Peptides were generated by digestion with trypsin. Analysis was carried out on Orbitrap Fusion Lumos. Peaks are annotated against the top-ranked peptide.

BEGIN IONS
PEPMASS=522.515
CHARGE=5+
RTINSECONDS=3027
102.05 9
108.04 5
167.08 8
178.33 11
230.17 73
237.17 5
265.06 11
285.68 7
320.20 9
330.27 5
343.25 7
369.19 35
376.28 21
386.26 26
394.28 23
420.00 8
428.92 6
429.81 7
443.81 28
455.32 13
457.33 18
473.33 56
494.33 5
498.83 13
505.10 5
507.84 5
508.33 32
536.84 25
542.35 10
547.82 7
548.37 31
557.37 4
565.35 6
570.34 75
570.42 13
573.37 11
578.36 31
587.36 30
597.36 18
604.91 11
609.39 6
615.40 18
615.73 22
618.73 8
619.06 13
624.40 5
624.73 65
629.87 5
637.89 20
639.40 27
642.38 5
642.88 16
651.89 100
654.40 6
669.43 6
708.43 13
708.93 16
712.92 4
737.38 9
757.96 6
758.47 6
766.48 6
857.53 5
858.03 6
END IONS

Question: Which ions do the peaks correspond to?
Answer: {"y1 +K[TMT6plex]": 376.28, "y2 +P": 473.33, "y2++": 237.17, "y4 +PS[Phospho]": 737.38, "y4++": 369.19, "y5++ +K[TMT6plex]": 547.82, "y6++ +V": 597.36, "b1 +[TMT6plex]-I": 343.25, "b3++ +SK[TMT6plex]": 394.28, "b4++ +V": 443.81, "b5++ +E": 508.33, "b6++ +G": 536.84, "b7++ +T": 587.36, "b8++ +E": 651.89, "b9++ +I": 708.43, "b10++ +V": 757.96, "b11+++ +K[TMT6plex]": 624.73, "y2-H2O": 455.32, "y3-H3PO4": 542.35, "y4-H3PO4": 639.40, "y4-H3PO4++": 320.20, "y5-H3PO4++": 498.83, "y6-H3PO4++": 548.37, "y7-H3PO4++": 604.91, "y8-H3PO4++": 669.43, "b7-H2O++": 578.36, "b8-H2O++": 642.88, "int(PS[Phospho])": 265.06, "int(K[TMT6plex]V)": 457.33, "int(IVK[TMT6plex])": 570.42, "immonium E": 102.05, "intact tag": 230.17, "b9++ 13C": 708.93, "b10++ 13C": 758.47}

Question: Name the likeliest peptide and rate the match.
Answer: [TMT6plex]-ISK[TMT6plex]VEGTEIVK[TMT6plex]PS[Phospho]PK[TMT6plex]
Posterior probability: 0.99

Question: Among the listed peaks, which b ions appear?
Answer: b1, b3, b4, b5, b6, b7, b8, b9, b10 and b11.

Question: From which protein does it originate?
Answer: E3 ubiquitin-protein ligase RBBP6 (Rbbp6, P97868), residues 1167 to 1181.